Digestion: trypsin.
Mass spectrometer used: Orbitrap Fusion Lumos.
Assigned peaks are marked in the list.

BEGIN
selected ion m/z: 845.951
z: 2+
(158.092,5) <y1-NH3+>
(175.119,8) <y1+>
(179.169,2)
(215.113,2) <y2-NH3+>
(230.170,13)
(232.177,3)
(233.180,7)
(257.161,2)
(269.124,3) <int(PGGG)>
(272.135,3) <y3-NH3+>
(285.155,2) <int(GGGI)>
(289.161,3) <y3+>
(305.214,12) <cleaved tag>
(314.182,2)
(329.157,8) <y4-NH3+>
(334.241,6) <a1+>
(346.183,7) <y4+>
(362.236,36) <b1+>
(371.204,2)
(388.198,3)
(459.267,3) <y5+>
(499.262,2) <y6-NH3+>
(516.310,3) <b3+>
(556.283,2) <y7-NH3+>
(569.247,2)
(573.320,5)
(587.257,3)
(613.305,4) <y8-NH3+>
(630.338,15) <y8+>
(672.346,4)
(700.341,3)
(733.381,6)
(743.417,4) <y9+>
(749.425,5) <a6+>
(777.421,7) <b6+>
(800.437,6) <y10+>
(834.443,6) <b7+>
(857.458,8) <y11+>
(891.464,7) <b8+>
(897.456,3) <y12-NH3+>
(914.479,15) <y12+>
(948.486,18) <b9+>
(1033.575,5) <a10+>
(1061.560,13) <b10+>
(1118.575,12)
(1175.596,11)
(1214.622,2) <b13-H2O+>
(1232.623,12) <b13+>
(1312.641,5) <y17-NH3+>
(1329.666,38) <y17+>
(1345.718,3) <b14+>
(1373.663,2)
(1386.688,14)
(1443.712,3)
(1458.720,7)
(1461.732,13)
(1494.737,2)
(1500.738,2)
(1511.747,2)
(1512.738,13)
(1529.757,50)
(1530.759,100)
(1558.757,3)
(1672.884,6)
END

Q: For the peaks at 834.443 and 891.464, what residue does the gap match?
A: Here the gap is 57.021, a match for glycine (G) with its residue mass of 57.021.

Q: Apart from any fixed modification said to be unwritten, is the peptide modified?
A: Yes. Modification list: a TMTpro tag on the N-terminus.

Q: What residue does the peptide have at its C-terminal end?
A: Arginine, symbol R.

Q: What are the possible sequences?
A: [TMTpro]-GPGGGFGGGIGGGIGGGR (secure)

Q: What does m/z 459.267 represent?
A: At m/z 459.267: y5+, corresponding to the last 5 residues (IGGGR), charge 1+.